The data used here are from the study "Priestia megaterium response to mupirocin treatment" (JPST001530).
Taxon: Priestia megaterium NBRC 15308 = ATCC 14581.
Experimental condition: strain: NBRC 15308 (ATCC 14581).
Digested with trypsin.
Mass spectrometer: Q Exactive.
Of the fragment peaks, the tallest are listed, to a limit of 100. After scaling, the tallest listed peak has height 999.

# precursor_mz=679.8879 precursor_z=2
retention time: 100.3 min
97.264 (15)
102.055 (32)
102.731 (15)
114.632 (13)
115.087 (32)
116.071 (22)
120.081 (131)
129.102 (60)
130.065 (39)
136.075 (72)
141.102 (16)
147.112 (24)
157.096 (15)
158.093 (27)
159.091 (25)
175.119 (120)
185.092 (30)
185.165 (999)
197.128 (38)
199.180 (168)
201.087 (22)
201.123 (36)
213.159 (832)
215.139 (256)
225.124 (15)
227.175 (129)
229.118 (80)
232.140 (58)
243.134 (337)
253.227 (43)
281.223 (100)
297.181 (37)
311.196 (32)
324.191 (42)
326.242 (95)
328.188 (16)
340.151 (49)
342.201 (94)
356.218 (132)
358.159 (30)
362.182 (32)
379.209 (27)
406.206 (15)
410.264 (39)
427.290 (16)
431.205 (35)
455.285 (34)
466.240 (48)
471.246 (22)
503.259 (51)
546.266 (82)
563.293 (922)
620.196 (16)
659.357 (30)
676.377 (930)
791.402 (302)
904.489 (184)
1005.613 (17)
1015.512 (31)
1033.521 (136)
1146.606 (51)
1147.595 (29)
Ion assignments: y1 175.119, y2 232.140, y3 379.209, y4 466.240, y5 563.293, y6 676.377, y7 791.402, y8 904.489, y9 1033.521, y10 1146.606, b2 213.159, b3 326.242, b4 455.285, y1-NH3 158.093, y3-NH3 362.182, y5-NH3 546.266, y9-H2O 1015.512, a2 185.165, a4 427.290, internal PS-CO 157.096, internal PS 185.092, internal LL-CO 199.180, internal LD-CO 201.123, internal LE-CO 215.139, internal LE-H2O 225.124, internal LL 227.175, internal LD 229.118, internal LE 243.134, internal ELD-H2O 340.151, internal LDL 342.201, internal LLE 356.218, internal ELD 358.159, internal LELD 471.246, immonium E 102.055, immonium F 120.081
Peptide call: VLLELDLPSFGR (near certain)
Mass error: +0.5 ppm
Bond coverage: 10 of 11
Source protein: SpoOM family protein (BG04_5522, A0A0B6ASE9)
Protein positions: 191-202
Species: Priestia megaterium
Residues whose order the peaks leave open: V1-L2